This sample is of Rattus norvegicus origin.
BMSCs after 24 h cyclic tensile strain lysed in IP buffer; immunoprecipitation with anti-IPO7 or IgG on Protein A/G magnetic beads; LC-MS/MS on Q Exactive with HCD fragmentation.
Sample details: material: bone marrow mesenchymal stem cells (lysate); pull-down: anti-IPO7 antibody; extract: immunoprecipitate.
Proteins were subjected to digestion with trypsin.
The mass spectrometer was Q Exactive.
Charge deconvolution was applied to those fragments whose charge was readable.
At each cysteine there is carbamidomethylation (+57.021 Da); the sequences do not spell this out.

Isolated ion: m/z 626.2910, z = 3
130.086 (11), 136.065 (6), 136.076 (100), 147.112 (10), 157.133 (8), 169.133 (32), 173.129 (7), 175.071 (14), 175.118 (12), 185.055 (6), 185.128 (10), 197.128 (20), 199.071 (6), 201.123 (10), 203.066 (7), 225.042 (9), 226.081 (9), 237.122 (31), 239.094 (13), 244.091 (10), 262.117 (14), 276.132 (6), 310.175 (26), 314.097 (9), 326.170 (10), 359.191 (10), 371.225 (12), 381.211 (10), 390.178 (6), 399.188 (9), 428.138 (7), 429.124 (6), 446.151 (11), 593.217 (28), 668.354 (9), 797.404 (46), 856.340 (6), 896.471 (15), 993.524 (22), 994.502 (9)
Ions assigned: y1 +K at 147.112 | y2 +Y at 310.175 | y3 +A at 381.211 | y6 +SSL at 668.354 | y7 +E at 797.404 | y8 +V at 896.471 | y9 +P at 993.524 | b2 +DS at 203.066 | b4 +EN at 446.151 | b5 +F at 593.217 | y1-NH3 at 130.086 | y6-NH3 2+ at 326.170 | b2-H2O at 185.055 | b3-H2O at 314.097 | b4-H2O at 428.138 | b4-NH3 at 429.124 | a2 at 175.071 | int(LA-CO) at 157.133 | int(PV-CO) at 169.133 | int(SL-CO) at 173.129 | int(LA) at 185.128 | int(PV) at 197.128 | int(SL) at 201.123 | int(EN-H2O) at 226.081 | int(EN) at 244.091 | int(NF) at 262.117 | int(FQ) at 276.132 | int(SSLA) at 359.191 | int(NFQ) at 390.178 | Imm-Y at 136.076
Sequence: DSENFQYPVESSLAYK, probability 99%
Modified residues: none; Error: -0.8 ppm; Intensity explained: 81%; Cleavages seen: 10 of 15; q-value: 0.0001; Species: Rattus norvegicus